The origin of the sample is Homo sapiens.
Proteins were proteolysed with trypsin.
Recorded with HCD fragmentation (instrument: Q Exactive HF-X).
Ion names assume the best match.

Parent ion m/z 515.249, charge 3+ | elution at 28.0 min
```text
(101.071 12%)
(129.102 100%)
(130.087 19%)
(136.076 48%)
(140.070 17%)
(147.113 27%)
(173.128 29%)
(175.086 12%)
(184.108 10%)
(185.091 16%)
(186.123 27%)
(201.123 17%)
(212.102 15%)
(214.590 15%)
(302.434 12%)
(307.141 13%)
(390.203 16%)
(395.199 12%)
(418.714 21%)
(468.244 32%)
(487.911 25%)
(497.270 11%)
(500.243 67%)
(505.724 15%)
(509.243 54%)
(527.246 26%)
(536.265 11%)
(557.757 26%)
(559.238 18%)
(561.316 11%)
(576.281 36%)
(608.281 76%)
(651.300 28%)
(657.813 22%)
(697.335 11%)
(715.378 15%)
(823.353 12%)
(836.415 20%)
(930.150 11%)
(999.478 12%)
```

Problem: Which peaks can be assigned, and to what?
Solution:
147.113,y1
212.102,y3++
651.300,y5
390.203,y6++
836.415,y7
418.714,y7++
999.478,y8
500.243,y8++
557.757,y9++
608.281,y10++
657.813,y11++
129.102,y1-H2O
130.087,y1-NH3
468.244,y8-CH4SO++
576.281,y10-CH4SO++
527.246,b5-H2O
101.071,a1
509.243,prec-H2O+++
173.128,int TV-CO
186.123,int GK
201.123,int TV
136.076,immonium Y

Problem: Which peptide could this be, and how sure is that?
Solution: {"QTVTDYGKDLM[Oxidation]EK": "99%"}